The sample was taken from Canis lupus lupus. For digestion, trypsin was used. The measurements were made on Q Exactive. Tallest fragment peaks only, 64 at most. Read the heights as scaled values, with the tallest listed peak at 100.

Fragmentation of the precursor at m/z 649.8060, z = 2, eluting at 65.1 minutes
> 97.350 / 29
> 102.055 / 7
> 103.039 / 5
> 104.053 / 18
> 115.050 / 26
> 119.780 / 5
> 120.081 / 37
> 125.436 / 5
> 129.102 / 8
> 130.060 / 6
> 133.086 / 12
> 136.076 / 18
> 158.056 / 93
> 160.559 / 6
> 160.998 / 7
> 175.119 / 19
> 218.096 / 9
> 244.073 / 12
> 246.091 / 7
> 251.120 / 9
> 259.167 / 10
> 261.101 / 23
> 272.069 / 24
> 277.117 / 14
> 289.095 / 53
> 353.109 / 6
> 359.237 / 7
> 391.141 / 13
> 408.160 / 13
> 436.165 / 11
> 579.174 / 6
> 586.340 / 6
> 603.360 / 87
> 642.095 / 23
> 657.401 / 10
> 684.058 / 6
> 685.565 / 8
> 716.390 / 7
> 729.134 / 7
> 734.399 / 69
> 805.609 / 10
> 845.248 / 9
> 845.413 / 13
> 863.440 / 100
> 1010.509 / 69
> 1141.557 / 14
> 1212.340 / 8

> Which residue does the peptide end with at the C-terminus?
R (arginine).

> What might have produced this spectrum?
[+43.0058]-NMFEMPFLAR
Chance of being right: 85%
Lower-ranked matches: another sequence or form (15%)

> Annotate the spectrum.
863.440 = y7 | 158.056 = b1 | 603.360 = y5 | 734.399 = y6 | 1010.509 = y8 | 289.095 = b2 | 120.081 = imm(F) | 272.069 = b2-NH3 | 261.101 = a2 | 175.119 = y1 | 104.053 = imm(M) | 277.117 = internal FE | 1141.557 = y9 | 408.160 = internal MFE | 436.165 = b3 | 102.055 = imm(E) | 359.237 = y3 | 130.060 = a1

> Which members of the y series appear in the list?
y1, y3, y5, y6, y7, y8 and y9.

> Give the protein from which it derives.
Milk fat globule EGF and factor V/VIII domain containing (A0A8C0PTI4), residues 386 to 395 (shared; other genes: 3).

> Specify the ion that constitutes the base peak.
The peak at m/z 863.440 is the ion y7, which here means the last 7 residues (EMPFLAR), charge 1+.

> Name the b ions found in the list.
b1, b2 and b3.